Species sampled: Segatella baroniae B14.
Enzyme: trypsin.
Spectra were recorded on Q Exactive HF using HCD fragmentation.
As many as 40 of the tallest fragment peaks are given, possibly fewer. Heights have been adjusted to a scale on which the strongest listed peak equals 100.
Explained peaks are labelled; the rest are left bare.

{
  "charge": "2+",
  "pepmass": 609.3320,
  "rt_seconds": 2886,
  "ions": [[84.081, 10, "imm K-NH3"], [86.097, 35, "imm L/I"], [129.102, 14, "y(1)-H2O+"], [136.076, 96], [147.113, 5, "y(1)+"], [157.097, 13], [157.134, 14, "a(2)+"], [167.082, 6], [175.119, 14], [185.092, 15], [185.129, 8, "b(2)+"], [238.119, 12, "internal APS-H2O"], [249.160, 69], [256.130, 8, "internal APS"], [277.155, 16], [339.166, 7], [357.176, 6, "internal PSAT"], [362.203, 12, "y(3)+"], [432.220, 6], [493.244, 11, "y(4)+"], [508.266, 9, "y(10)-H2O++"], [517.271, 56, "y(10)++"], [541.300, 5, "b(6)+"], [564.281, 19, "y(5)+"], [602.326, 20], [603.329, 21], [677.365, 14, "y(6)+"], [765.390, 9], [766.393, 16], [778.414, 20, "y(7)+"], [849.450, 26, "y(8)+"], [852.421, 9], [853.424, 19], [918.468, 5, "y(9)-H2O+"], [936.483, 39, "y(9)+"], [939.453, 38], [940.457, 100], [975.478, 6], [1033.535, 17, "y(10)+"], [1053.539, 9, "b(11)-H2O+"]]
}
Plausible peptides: {"LAPSATLAMSQK": "99%"}
Mods: none; Molecular formula: C52H92N14O17S; Calculated mass: 1216.6486 Da; Cleavages seen: 9 of 11; Source protein: Aminotransferase (PBR_1101, D8E011); Residues: 11-22; Protein's organism: Segatella baroniae; Neutral mass: 1216.649 Da
Probably mixed in: YLSSYGIQER, charge 2, m/z 608.30; its peaks: y(1)+ 175.12, b(2)+ 277.16, y(3)+ 432.22, y(5)+ 602.33, y(6)+ 765.39, y(7)+ 852.42, y(8)+ 939.45